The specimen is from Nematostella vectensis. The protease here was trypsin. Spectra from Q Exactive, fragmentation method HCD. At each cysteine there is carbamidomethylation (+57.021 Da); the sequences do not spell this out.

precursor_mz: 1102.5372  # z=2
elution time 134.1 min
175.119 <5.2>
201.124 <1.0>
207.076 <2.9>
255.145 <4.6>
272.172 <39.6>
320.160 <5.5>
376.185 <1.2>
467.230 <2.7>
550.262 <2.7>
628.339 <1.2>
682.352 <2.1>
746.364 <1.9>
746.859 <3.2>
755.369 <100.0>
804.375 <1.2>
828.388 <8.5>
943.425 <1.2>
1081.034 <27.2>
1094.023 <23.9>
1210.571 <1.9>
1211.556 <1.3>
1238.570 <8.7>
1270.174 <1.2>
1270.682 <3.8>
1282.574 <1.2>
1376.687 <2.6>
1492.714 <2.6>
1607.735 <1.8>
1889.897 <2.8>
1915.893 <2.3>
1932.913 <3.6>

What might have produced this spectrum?
  [Carbamyl]-YLFIDPLAERDTYYEPR	very likely

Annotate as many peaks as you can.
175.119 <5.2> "y1"
201.124 <1.0> "?"
207.076 <2.9> "b1"
255.145 <4.6> "y2-NH3"
272.172 <39.6> "y2"
320.160 <5.5> "b2"
376.185 <1.2> "FID internal"
467.230 <2.7> "b3"
550.262 <2.7> "y8^2"
628.339 <1.2> "?"
682.352 <2.1> "PLAERD internal"
746.364 <1.9> "y12-H2O^2"
746.859 <3.2> "y12-NH3^2"
755.369 <100.0> "y12^2"
804.375 <1.2> "y13-NH3^2"
828.388 <8.5> "y6"
943.425 <1.2> "y7"
1081.034 <27.2> "?"
1094.023 <23.9> "p-NH3^2"
1210.571 <1.9> "?"
1211.556 <1.3> "?"
1238.570 <8.7> "?"
1270.174 <1.2> "?"
1270.682 <3.8> "?"
1282.574 <1.2> "y10-NH3"
1376.687 <2.6> "b11"
1492.714 <2.6> "y12-NH3"
1607.735 <1.8> "y13-NH3"
1889.897 <2.8> "?"
1915.893 <2.3> "?"
1932.913 <3.6> "b15"

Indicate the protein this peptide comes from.
Uncharacterized protein (NEMVEDRAFT_v1g243058, A7S5T2), residues 59 to 75 (other genes whose proteins hold it: 2).

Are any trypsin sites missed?
1 missed: after R10.

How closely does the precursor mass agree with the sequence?
Referenced to the computed m/z of 1102.5366, the error is +0.6 ppm.

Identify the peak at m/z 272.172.
The peak at m/z 272.172 is assigned to y2, which represents the last 2 residues (PR), charge 1+.